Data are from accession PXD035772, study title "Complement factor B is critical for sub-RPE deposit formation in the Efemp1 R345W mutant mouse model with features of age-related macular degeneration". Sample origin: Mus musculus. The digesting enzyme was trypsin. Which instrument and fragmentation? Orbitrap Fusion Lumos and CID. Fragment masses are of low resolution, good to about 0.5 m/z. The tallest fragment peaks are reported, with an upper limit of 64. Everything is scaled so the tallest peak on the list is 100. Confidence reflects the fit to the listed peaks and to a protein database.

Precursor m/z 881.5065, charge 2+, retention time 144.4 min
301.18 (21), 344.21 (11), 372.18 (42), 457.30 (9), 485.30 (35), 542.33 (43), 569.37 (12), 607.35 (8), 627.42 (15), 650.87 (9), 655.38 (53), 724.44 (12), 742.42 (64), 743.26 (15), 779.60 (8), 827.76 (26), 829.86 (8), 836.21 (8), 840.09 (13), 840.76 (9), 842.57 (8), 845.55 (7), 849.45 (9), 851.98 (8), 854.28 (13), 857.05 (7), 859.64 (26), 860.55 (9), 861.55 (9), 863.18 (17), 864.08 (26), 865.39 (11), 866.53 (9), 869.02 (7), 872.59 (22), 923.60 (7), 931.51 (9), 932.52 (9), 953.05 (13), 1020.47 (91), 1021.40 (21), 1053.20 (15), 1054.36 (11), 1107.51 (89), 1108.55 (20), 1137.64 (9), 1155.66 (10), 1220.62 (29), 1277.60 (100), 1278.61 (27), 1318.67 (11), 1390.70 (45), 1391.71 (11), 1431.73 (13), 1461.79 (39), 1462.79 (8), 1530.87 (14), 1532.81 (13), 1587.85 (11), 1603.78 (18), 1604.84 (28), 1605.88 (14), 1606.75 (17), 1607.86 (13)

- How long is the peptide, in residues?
  15 residues long.

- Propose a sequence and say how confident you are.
  (tmt)-AALGLSPSQTYIVGR [near certain, 99%]

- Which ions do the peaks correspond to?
  607.35 y5, 923.60 y8, 1020.47 y9, 1107.51 y10, 1220.62 y11, 1277.60 y12, 1390.70 y13, 1461.79 y14, 301.18 b1, 372.18 b2, 485.30 b3, 542.33 b4, 655.38 b5, 742.42 b6, 1155.66 b10, 1318.67 b11, 1431.73 b12, 1530.87 b13, 1587.85 b14, 724.44 b6-H2O, 1137.64 b10-H2O, 344.21 a2, 457.30 a3, 627.42 a5, 872.59 parent-H2O 2+, 743.26 b6 iso1, 1021.40 y9 iso1, 1108.55 y10 iso1, 1278.61 y12 iso1, 1391.71 y13 iso1, 1462.79 y14 iso1

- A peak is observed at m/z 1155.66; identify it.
  The peak at m/z 1155.66 is b10: the first 10 residues (AALGLSPSQT), charge 1+.

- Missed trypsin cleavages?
  No.